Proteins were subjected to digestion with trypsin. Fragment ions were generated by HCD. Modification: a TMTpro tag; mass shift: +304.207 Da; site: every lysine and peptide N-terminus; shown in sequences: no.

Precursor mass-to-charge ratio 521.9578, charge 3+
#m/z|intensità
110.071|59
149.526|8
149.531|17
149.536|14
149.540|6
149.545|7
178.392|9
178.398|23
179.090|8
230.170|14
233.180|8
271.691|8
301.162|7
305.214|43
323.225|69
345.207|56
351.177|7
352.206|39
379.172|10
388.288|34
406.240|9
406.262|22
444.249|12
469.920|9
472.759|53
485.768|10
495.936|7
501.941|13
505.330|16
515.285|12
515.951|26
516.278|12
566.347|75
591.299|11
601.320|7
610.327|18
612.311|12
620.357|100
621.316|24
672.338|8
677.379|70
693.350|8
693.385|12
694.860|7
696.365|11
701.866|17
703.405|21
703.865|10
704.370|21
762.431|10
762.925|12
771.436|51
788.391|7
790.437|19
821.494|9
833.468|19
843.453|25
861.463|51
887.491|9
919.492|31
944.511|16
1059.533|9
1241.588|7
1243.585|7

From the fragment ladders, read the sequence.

The precursor at m/z 521.9578 with charge 3+ has a neutral mass of 1562.852 Da.

y ladder from the C-terminus, baseline water + proton = 19.018:
y2 566.347: +547.329 = a gap (could be D + K(+304.21), in either order)
y3 703.405: +137.058 = H
y4 790.437: +87.032 = S
y5 887.491: +97.054 = P
y6 944.511: +57.020 = G
y7 1059.533: +115.022 = D
Final y -> MH+: 504.33 = a gap (could be L/I + S, or T + V, after taking off the terminal +304.21, in either order)

From the N-terminus, the b series, with one proton (1.007) as its origin:
b1 406.262: +405.255 = T with the terminal +304.21
b2 505.330: +99.068 = V
b3 620.357: +115.027 = D
b4 677.379: +57.022 = G
b6 861.463: +184.084 = a gap (could be P + S, in either order)
Beyond the last b ion, up to the whole peptide (MH+, less water): 684.39 = a gap that this step does not resolve

Partial sequence: TVDGPSH(547.329 Da).

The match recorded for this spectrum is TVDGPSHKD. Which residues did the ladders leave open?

547.329 Da is K[TMTpro]D, whose residues add up to 547.329.
Calculated mass 1562.855 Da; observed 1562.852 Da.

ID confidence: 99%
Peak labels:
ion	m/z
immonium H	110.071
intact tag	305.214
y3++	352.206
int. GPSH	379.172
b1	406.262
y5++	444.249
y6++	472.759
b2	505.330
prec-H2O+++	515.951
prec-NH3+++	516.278
y2	566.347
b3	620.357
b4	677.379
y3	703.405
y4	790.437
a6	833.468
b6-H2O	843.453
b6	861.463
y5	887.491
y6	944.511
y7	1059.533